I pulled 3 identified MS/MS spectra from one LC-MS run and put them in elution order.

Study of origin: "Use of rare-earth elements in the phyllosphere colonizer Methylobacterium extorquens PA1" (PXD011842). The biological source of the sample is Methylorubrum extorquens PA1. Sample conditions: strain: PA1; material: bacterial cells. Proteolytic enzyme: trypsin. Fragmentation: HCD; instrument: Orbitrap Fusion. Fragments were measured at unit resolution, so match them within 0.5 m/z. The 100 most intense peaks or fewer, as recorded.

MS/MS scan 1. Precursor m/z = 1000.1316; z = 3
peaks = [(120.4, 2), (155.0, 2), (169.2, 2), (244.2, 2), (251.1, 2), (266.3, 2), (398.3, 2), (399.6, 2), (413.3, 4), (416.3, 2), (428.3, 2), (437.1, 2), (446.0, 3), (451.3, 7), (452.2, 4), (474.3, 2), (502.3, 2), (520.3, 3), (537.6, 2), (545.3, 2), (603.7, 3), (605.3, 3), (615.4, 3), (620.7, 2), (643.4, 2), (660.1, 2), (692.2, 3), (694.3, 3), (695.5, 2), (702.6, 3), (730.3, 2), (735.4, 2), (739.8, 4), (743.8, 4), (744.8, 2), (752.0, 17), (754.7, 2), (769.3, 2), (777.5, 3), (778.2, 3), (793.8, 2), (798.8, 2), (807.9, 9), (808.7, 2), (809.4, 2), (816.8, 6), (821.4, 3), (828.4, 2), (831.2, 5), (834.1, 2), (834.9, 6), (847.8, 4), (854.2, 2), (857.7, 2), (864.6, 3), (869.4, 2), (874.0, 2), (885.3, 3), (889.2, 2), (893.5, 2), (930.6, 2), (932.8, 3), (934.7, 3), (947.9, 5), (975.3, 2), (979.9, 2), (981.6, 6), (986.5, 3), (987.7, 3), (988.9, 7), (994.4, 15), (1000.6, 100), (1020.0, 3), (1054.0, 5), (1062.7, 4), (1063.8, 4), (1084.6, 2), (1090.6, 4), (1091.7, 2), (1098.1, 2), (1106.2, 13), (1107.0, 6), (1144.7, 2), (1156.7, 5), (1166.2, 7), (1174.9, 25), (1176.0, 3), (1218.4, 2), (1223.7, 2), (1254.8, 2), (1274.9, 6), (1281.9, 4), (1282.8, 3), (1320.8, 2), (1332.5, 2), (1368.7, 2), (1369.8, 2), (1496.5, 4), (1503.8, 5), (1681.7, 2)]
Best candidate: GFMTTIHSYTNDQPSLDQMHKDLYR (confidence 0.99)
Modifications: none
Assigned peaks:
416.3  y(6)++
437.1  b(4)
451.3  y(3)
620.7  y(15)+++
694.3  y(5)
739.8  b(13)-H2O++
752.0  y(12)++
821.4  y(20)+++
831.2  y(6)
930.6  y(15)++
994.4  parent-H2O+++
1062.7  y(17)++
1084.6  b(19)++
1090.6  y(8)
1091.7  y(8) iso1
1106.2  y(18)++
1174.9  y(19)++
1274.9  b(22)++
1281.9  y(21)++
1332.5  y(22)++
1496.5  b(13)

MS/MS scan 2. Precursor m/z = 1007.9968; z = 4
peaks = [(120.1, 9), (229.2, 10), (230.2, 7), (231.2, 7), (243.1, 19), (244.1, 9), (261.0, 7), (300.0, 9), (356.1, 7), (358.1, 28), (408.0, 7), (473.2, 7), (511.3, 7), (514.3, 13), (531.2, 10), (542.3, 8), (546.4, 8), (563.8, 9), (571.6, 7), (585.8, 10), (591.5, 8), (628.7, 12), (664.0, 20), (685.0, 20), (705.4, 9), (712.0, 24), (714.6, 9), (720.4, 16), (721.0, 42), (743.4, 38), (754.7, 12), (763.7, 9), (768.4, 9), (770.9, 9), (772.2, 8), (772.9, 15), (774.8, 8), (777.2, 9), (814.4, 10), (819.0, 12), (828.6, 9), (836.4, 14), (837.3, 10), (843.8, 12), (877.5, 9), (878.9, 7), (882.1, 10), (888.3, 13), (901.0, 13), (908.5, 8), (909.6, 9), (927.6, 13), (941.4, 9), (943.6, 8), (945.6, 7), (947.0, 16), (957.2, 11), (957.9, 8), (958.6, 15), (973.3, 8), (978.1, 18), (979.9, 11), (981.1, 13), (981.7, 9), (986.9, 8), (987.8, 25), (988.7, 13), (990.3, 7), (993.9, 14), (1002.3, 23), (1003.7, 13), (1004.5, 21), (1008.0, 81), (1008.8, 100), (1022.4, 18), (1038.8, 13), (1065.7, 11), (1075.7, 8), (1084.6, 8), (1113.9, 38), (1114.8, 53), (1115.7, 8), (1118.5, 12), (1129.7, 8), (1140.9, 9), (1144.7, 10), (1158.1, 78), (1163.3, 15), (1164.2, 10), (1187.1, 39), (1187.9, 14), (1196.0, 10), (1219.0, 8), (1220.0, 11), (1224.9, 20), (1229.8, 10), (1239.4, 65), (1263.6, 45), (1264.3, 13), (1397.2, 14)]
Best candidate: NQDIAPLRAEMEAIYSPSELEGLSDEALAEAGNNVRR (confidence 0.99)
Modifications: none; Source protein: DNA-directed RNA polymerase subunit beta (rpoB, A9W8N8)
Assigned peaks:
243.1  b(2)
358.1  b(3)
542.3  b(5)
685.0  b(12)++
720.4  b(13)++
743.4  y(21)+++
901.0  y(17)++
908.5  b(8)
993.9  b(18)++
1003.7  parent-H2O++++
1065.7  y(20)++
1113.9  y(21)++
1187.1  y(33)+++
1239.4  b(11) or y(23)++

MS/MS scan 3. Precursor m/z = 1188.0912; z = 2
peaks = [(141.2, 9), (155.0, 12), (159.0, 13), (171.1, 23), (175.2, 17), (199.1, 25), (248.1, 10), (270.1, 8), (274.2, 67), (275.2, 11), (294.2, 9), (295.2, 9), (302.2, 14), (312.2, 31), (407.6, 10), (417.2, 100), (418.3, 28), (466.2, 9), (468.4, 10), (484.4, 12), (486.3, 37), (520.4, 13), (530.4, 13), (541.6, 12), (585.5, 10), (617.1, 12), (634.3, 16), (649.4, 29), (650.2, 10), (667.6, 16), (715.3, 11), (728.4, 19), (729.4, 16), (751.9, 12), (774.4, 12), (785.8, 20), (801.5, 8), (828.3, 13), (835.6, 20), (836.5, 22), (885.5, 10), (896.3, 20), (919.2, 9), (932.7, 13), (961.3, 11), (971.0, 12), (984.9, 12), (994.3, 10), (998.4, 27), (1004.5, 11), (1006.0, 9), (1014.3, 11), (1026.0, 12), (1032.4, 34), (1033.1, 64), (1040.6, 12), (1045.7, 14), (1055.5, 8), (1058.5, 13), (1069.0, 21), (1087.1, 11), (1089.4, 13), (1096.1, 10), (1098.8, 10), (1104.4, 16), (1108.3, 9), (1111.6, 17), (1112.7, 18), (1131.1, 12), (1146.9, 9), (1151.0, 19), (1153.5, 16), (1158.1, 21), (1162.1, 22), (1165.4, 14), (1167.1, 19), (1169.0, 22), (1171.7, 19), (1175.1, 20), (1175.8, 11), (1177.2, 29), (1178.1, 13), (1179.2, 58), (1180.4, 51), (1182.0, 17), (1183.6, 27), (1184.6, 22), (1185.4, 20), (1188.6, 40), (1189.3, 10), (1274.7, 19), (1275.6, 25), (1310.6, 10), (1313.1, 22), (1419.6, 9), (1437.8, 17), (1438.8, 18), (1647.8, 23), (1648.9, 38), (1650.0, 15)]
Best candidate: TPLPGFDPIYYLYWYPDVR (confidence 0.99)
Modifications: none
Assigned peaks:
159.0  imm(W)
171.1  a(2)
175.2  y(1)
199.1  b(2)
274.2  y(2)
294.2  b(3)-H2O
312.2  b(3)
466.2  b(5)
486.3  y(4)
649.4  y(5)
728.4  b(7)
998.4  y(7)
1032.4  y(16)++
1111.6  y(8)
1179.2  parent-H2O++
1274.7  y(9)
1647.8  y(12)